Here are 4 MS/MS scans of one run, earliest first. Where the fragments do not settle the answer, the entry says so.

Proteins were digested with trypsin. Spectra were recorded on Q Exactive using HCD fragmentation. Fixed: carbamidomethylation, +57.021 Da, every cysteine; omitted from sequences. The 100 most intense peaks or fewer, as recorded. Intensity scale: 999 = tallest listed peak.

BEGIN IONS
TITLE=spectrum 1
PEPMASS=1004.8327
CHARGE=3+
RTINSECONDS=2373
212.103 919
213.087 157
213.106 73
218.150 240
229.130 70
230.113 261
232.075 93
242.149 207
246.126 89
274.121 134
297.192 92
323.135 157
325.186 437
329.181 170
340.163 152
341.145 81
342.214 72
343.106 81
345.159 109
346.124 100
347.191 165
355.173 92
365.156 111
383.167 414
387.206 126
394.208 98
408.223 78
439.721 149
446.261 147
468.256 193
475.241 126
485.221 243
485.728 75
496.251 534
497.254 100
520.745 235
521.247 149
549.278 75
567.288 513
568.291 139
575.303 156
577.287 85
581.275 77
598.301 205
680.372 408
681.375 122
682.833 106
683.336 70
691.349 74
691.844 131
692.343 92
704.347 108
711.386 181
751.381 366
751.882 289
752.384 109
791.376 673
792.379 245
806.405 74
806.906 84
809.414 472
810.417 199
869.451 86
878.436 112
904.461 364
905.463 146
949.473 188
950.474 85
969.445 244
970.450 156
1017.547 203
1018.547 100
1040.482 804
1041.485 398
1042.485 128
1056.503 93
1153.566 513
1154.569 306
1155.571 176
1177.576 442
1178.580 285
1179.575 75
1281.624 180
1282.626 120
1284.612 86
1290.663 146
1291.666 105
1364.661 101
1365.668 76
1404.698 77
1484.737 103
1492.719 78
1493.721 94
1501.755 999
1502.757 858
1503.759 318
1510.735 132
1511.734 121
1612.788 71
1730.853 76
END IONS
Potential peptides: {"SASHIALECALQTQPNICLISEEVEAK as its M+1 isotope": 0.99}
Molecular formula: C127H211N35O45S2; Cleavages seen: 22 of 26; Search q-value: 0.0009; Residues the ladder does not order: S1-H4, A26-K27
Annotation: 218.150 y2, 347.191 y3, 446.261 y4, 575.303 y5, 704.347 y6, 791.376 y7, 904.461 y8, 1017.547 y9, 1177.576 y10, 1290.663 y11, 1404.698 y12, 1501.755 y13, 751.381 y13++, 1730.853 y15, 383.167 b4, 496.251 b5, 567.288 b6, 680.372 b7, 809.414 b8, 969.445 b9, 485.221 b9++, 1040.482 b10, 520.745 b10++, 1153.566 b11, 577.287 b11++, 1281.624 b12, 691.844 b13++, 1510.735 b14, 329.181 y3-H2O, 1484.737 y13-NH3, 1612.788 y14-NH3, 806.405 y14-H2O++, 365.156 b4-H2O, 549.278 b6-H2O, 1364.661 b13-H2O, 682.833 b13-H2O++, 1492.719 b14-H2O, 355.173 a4, 468.256 a5, 212.103 internal PN, 230.113 internal QT, 232.075 internal CA, 242.149 internal LQ, 246.126 internal IC-CO, 274.121 internal IC, 325.186 internal PNI, 340.163 internal QPN, 345.159 internal CAL, 346.124 internal SEE, 387.206 internal ICL, 598.301 internal PNICL, 711.386 internal PNICLI, 213.106 internal PN isotope, 497.254 b5 isotope, 521.247 b10++ isotope, 568.291 b6 isotope, 681.375 b7 isotope, 683.336 b13-H2O++ isotope, 692.343 b13++ isotope, 751.882 y13++ isotope, 752.384 y13++ 2nd isotope, 792.379 y7 isotope, 806.906 y14-H2O++ isotope, 810.417 b8 isotope, 905.463 y8 isotope, 970.450 b9 isotope, 1018.547 y9 isotope, 1041.485 b10 isotope, 1042.485 b10 2nd isotope, 1154.569 b11 isotope, 1155.571 b11 2nd isotope, 1178.580 y10 isotope, 1179.575 y10 2nd isotope, 1282.626 b12 isotope, 1291.666 y11 isotope, 1365.668 b13-H2O isotope, 1493.721 b14-H2O isotope, 1502.757 y13 isotope, 1503.759 y13 2nd isotope, 1511.734 b14 isotope

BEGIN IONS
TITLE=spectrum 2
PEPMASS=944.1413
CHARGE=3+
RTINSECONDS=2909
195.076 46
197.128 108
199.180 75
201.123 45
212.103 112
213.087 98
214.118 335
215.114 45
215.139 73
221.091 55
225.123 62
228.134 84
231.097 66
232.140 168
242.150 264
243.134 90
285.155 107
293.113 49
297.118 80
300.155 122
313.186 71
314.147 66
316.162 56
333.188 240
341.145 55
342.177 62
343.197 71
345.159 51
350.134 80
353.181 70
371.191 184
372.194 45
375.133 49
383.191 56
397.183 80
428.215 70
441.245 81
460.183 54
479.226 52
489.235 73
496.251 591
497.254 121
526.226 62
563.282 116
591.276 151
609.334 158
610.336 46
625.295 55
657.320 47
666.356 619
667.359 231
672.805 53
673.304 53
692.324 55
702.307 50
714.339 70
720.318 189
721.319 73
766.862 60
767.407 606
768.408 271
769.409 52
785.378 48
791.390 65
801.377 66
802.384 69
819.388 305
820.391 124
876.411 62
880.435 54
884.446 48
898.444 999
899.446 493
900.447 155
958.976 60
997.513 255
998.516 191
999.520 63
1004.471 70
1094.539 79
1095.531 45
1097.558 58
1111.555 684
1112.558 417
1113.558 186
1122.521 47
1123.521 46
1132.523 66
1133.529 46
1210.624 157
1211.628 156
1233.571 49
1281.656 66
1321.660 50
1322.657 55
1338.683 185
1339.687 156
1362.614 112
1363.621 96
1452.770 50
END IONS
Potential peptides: {"AGLEGYEVGQQTELGAVNVM[+15.9949]TGIYTGR as its M+1 isotope": 0.85, "other": 0.15}
Molecular formula: C121H193N33O43S; Cleavages seen: 17 of 26; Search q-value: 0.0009; Residues the ladder does not order: A1-L3, L14-M20, G26-R27
Annotation: 232.140 y2, 333.188 y3, 496.251 y4, 609.334 y5, 666.356 y6, 767.407 y7, 242.150 b3, 371.191 b4, 428.215 b5, 591.276 b6, 720.318 b7, 819.388 b8, 876.411 b9, 1004.471 b10, 1132.523 b11, 1233.571 b12, 1362.614 b13, 215.114 y2-NH3, 316.162 y3-NH3, 479.226 y4-NH3, 353.181 b4-H2O, 702.307 b7-H2O, 801.377 b8-H2O, 343.197 a4, 563.282 a6, 692.324 a7, 791.390 a8, 213.087 internal TE-H2O, 214.118 internal VN, 215.139 internal LE-CO, 221.091 internal GY, 225.123 internal LE-H2O, 228.134 internal GAV, 231.097 internal TE, 243.134 internal LE, 285.155 internal VGQ, 293.113 internal YE, 300.155 internal GLE, 313.186 internal VNV, 314.147 internal GQQ, 342.177 internal GAVN, 350.134 internal EGY, 372.194 b4 isotope, 497.254 y4 isotope, 610.336 y5 isotope, 667.359 y6 isotope, 721.319 b7 isotope, 768.408 y7 isotope, 769.409 y7 2nd isotope, 802.384 b8-H2O isotope, 820.391 b8 isotope, 1133.529 b11 isotope, 1363.621 b13 isotope

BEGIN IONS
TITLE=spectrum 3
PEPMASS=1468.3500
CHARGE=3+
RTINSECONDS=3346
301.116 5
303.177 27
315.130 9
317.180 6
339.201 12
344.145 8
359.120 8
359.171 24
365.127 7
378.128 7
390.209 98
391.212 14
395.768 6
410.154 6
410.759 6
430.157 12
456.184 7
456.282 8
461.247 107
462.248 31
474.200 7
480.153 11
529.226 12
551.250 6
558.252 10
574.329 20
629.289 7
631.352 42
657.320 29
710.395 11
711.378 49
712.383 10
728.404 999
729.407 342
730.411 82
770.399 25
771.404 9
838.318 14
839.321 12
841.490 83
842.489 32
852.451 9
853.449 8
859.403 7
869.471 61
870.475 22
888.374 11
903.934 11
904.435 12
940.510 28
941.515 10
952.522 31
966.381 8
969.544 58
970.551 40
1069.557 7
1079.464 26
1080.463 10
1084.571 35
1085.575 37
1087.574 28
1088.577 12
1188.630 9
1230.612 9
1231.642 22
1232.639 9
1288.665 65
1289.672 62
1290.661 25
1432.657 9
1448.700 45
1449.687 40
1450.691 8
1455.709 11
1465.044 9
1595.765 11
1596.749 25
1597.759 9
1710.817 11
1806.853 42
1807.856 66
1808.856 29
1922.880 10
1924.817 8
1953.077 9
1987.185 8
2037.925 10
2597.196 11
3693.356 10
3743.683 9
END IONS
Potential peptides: {"VLKDENAVAFTTNFDDLGDADIDDPNFCGFDQIPGLASQR as its M+2 isotope": 0.70, "VLKDENAVAFTTN[+0.9840]FDDLGDADIDDPNFCGFDQIPGLASQR as its M+1 isotope": 0.10, "VLKDENAVAFTTNFDDLGDADIDDPN[+0.9840]FCGFDQIPGLASQR as its M+1 isotope": 0.10}
Annotation, assuming the first: 303.177 y2, 390.209 y3, 461.247 y4, 574.329 y5, 631.352 y6, 728.404 y7, 841.490 y8, 969.544 y9, 1084.571 y10, 1231.642 y11, 1288.665 y12, 1448.700 y13, 1595.765 y14, 1806.853 y16, 903.934 y16++, 456.282 b4, 770.399 b7, 869.471 b8, 940.510 b9, 1087.574 b10, 1188.630 b11, 710.395 y7-H2O, 711.378 y7-NH3, 952.522 y9-NH3, 852.451 b8-NH3, 1069.557 b10-H2O, 315.130 internal ENA, 339.201 internal QIP, 344.145 internal DDL, 359.120 internal DEN, 359.171 internal PNF, 365.127 internal FCG, 378.128 internal FDD, 430.157 internal DENA, 474.200 internal DPNF, 480.153 internal CGFD, 391.212 y3 isotope, 462.248 y4 isotope, 712.383 y7-NH3 isotope, 729.407 y7 isotope, 730.411 y7 2nd isotope, 771.404 b7 isotope, 842.489 y8 isotope, 853.449 b8-NH3 isotope, 870.475 b8 isotope, 904.435 y16++ isotope, 941.515 b9 isotope, 970.551 y9 isotope, 1085.575 y10 isotope, 1088.577 b10 isotope, 1232.639 y11 isotope, 1289.672 y12 isotope, 1807.856 y16 isotope, 1808.856 y16 2nd isotope

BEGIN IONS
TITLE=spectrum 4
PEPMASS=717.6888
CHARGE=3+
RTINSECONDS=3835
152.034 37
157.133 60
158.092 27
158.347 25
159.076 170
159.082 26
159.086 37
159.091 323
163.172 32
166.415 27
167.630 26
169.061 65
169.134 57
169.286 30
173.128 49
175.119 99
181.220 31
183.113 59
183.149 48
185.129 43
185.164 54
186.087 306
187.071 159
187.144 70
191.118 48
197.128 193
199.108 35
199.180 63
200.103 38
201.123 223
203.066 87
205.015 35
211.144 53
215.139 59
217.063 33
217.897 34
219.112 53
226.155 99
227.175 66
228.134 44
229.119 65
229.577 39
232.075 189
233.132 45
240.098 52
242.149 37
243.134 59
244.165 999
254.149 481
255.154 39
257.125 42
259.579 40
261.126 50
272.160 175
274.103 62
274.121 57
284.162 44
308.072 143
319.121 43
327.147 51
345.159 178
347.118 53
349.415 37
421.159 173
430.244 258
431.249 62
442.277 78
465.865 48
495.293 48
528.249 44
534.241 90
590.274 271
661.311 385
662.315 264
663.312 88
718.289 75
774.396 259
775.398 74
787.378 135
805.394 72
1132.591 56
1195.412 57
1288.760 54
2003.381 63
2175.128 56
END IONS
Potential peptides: {"GTIICM[+15.9949]LLSDAGQIACWPK as its M+1 isotope": 0.90}
Molecular formula: C93H152N24O28S3; Cleavages seen: 8 of 18; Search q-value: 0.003; Residues the ladder does not order: G1-T2, I4-L7, L8-Q13, P18-K19
Annotation: 244.165 y2, 430.244 y3, 590.274 y4, 661.311 y5, 774.396 y6, 159.076 b2, 272.160 b3, 805.394 b7, 226.155 y2-H2O, 254.149 b3-H2O, 787.378 b7-H2O, 157.133 internal IA-CO, 158.092 internal GQ-CO, 173.128 internal LS-CO, 183.113 internal LS-H2O, 185.129 internal IA, 186.087 internal GQ, 187.071 internal DA, 187.144 internal TI-CO, 197.128 internal TI-H2O, 199.180 internal II-CO, 201.123 internal LS, 203.066 internal SD, 215.139 internal TI, 227.175 internal II, 232.075 internal AC, 233.132 internal M[+15.9949]L-CO, 242.149 internal QI, 257.125 internal AGQ, 261.126 internal M[+15.9949]L, 274.103 internal SDA, 274.121 internal IC, 308.072 internal CM[+15.9949], 319.121 internal CW-CO, 345.159 internal IAC, 347.118 internal CW, 421.159 internal ICM[+15.9949], 534.241 internal IICM[+15.9949], 159.091 imm W, 255.154 b3-H2O isotope, 431.249 y3 isotope, 662.315 y5 isotope, 663.312 y5 2nd isotope, 775.398 y6 isotope